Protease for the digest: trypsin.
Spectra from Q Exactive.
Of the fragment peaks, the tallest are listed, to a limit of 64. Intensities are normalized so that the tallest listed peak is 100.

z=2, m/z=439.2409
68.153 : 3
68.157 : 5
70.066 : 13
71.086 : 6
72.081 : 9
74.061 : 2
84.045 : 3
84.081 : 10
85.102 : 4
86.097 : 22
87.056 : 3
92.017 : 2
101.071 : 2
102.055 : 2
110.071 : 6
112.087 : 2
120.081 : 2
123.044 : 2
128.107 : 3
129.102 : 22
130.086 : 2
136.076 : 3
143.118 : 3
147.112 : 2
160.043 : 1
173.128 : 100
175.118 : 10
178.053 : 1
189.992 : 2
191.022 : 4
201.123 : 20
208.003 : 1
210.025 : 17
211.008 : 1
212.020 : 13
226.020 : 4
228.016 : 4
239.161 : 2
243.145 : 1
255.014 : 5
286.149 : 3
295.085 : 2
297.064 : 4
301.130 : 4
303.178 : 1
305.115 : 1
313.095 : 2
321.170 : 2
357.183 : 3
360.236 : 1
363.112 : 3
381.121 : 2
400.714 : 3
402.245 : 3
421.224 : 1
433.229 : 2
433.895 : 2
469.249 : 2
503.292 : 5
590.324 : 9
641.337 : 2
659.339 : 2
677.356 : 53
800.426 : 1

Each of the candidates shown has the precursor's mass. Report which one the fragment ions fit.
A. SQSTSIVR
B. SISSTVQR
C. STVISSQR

Chosen: B (SISSTVQR).

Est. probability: 99%
Peak assignments: immonium V = 72.081, immonium T = 74.061, immonium Q-NH3 = 84.045, immonium L/I = 86.097, immonium Q = 101.071, immonium R-NH3 = 112.087, a2 = 173.128, y1 = 175.118, b2 = 201.123, y4-H2O++ = 243.145, y2-NH3 = 286.149, y2 = 303.178, y3 = 402.245, y4 = 503.292, y5 = 590.324, y6-H2O = 659.339, y6 = 677.356